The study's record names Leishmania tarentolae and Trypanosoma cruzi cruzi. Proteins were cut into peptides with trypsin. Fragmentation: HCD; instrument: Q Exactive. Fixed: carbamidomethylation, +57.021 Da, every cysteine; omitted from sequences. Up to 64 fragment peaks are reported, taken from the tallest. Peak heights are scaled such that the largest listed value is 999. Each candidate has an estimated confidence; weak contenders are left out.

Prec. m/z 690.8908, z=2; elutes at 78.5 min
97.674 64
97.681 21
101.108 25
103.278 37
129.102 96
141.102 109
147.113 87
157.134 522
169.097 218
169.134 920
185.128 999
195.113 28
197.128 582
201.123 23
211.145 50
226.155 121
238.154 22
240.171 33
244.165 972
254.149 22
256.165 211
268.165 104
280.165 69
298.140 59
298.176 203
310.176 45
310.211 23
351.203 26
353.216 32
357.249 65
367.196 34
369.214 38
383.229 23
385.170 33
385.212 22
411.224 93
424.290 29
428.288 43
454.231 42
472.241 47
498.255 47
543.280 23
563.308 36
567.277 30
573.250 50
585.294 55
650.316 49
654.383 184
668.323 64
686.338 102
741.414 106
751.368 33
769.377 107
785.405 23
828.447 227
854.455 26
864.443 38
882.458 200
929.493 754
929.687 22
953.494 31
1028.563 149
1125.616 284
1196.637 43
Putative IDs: {"ALAPVTSSPEAIPK": "99%"}
PTMs: none | Formula: C62H105N15O20 | Calculated mass: 1379.7660 Da | Intensity explained: 85% | Backbone bonds with an ion: 11 of 13 | Source protein: GTP-binding protein-like protein (LtaPh_2602600, A0A640KJ98) | Location: 53-66 | Protein's organism: Leishmania tarentolae | Neutral mass: 1379.767 Da
Labelled peaks: 185.128: b2 | 244.165: y2 | 169.134: internal-PV-28 | 929.493: y9 | 197.128: internal-PV | 157.134: a2 | 1125.616: y11 | 828.447: y8 | 169.097: internal-AP | 256.165: b3 | 298.176: internal-PVT | 654.383: y6 | 1028.563: y10 | 226.155: y2-18 | 141.102: internal-AP-28 | 741.414: y7 | 268.165: internal-APV | 129.102: y1-18 | 411.224: internal-PEAI | 147.113: y1 | 280.165: internal-PVT-18 | 357.249: y3 | 298.140: internal-PEA | 211.145: internal-IP | 472.241: internal-PVTSS | 428.288: y4 | 369.214: internal-APVT | 563.308: y11^2 | 385.170: internal-SPEA | 353.216: b4 | 953.494: b10 | 101.108: imm. K | 201.123: internal-VT | 238.154: b3-18